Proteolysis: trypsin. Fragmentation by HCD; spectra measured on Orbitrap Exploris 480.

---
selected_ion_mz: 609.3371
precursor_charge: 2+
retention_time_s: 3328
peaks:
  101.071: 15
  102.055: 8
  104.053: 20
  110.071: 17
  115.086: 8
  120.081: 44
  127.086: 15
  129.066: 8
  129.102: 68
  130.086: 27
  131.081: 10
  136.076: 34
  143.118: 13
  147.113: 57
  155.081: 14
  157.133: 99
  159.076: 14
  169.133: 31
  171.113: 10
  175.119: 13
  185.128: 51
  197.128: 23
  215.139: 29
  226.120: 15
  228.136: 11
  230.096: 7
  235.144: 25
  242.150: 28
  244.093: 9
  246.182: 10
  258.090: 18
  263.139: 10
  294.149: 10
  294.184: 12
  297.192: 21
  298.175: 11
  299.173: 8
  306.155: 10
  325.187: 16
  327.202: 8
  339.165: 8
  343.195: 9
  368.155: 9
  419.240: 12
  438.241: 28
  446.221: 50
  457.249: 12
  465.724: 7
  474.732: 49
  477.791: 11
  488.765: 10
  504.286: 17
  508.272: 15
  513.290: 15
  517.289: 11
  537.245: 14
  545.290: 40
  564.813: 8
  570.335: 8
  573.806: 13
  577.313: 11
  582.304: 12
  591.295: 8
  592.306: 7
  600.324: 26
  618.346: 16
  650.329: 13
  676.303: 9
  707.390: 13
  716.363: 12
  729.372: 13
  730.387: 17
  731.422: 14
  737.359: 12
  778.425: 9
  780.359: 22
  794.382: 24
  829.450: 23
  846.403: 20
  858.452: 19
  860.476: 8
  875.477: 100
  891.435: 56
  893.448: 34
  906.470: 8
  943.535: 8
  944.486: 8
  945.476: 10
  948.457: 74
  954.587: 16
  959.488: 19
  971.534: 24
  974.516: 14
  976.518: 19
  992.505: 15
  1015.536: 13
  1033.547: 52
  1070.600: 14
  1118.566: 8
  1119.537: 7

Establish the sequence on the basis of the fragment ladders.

Precursor (2+) at m/z 609.3371: neutral mass 1216.660 Da.

y series | from C-terminus | start H2O + H+ (19.018):
y1 147.113: +128.095 = K
y2 294.184: +147.071 = F
y3 457.249: +163.065 = Y
y4 570.335: +113.086 = L/I
y5 707.390: +137.055 = H
y6 778.425: +71.035 = A
y7 875.477: +97.052 = P
y8 976.518: +101.041 = T
y9 1033.547: +57.029 = G
Difference between MH+ and the last y ion: 184.12 = possibly A + L/I

b series, read from the N-terminus, beginning at a proton (1.007):
b2 185.128: +184.121 = possibly A + L/I
b3 242.150: +57.022 = G
b4 343.195: +101.045 = T

So far the sequence reads (184.121 Da)GTPAHLYFK, with masses in place of the unread parts. Read L as L or I.

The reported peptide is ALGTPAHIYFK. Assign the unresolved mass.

Gap 184.121 -> AL (184.121)
Total: 1216.660 Da calculated, 1216.660 Da from the precursor.

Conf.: high
Explained peaks:
imm H: 110.07
imm F: 120.08
y1-H2O: 129.10
y1-NH3: 130.09
imm Y: 136.08
y1: 147.11
a2: 157.13
b2: 185.13
b3: 242.15
y2: 294.18
internal-PAH: 306.16
b4-H2O: 325.19
b4: 343.20
internal-PAHI: 419.24
y7²⁺: 438.24
y3: 457.25
y8²⁺: 488.77
y9-H2O²⁺: 508.27
y10-H2O²⁺: 564.81
y4: 570.34
internal-PAHIY: 582.30
y5: 707.39
internal-PAHIYF: 729.37
y6: 778.43
y7-NH3: 858.45
y7: 875.48
y8-NH3: 959.49
y8: 976.52
y9-H2O: 1015.54
y9: 1033.55
Probably mixed in: VGIGPGSIC(cam)TTR [z=2] - y1 175.12, b4 327.20, y4 537.25, y5 650.33, y6 737.36, y7 794.38, y8 891.44, y9 948.46, y11 1118.57